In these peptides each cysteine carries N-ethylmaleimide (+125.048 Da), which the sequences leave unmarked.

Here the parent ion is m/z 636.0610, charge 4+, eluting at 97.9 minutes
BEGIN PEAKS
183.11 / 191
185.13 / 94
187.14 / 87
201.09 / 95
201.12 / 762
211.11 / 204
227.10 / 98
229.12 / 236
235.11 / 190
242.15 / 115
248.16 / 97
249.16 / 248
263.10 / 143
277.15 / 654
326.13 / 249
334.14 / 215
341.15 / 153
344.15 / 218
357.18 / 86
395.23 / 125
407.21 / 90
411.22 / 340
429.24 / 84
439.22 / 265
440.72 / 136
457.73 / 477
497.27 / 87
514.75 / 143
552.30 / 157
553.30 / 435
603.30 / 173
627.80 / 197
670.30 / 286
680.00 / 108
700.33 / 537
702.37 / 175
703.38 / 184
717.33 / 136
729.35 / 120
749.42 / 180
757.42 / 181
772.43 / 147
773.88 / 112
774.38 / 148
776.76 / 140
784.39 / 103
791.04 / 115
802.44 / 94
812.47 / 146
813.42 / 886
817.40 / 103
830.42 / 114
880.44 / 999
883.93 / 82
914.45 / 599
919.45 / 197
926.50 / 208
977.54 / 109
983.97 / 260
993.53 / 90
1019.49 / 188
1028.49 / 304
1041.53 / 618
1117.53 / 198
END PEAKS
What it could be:
- GIADFAEAERLNPENPDVYHQR - almost certain
Mods: none
Chemical formula: C110H165N33O37
Calculated mass: 2540.2044 Da
Intensity explained: 25%
Bonds covered: 13 of 21
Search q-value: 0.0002
Order taken from the database: G1-I2, E9-N12, P13-E14, Y19-R22
Peak assignments: 242.15 is b3+, 334.14 is int. ADF, 341.15 is int. NPE, 357.18 is b4+, 457.73 is y7++, 514.75 is y8++, 603.30 is y4+, 627.80 is y10++, 680.00 is y17+++, 702.37 is y5+, 791.04 is y20+++, 817.40 is y6+, 883.93 is y14++, 914.45 is y7+, 919.45 is y15++, 983.97 is y16++, 1019.49 is y17++, 1028.49 is y8+
Apparently also in the isolation window: EVDILM[Oxidation]GTFTK/2 at m/z 635.33, with 229.12 is b2+, 248.16 is y2+, 344.15 is b3+, 395.23 is y3+, 553.30 is y5+, 700.33 is y6+, 813.42 is y7+, 926.50 is y8+, 1041.53 is y9+

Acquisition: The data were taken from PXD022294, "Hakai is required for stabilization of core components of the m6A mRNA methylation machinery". Organism(s): Drosophila melanogaster. The sample: strain: S2R+; material: cells; silac mix: Hakai knockdown (heavy) vs lacZ control knockdown (light), forward. The digesting enzyme was trypsin. Data were collected with HCD fragmentation on Q Exactive Plus.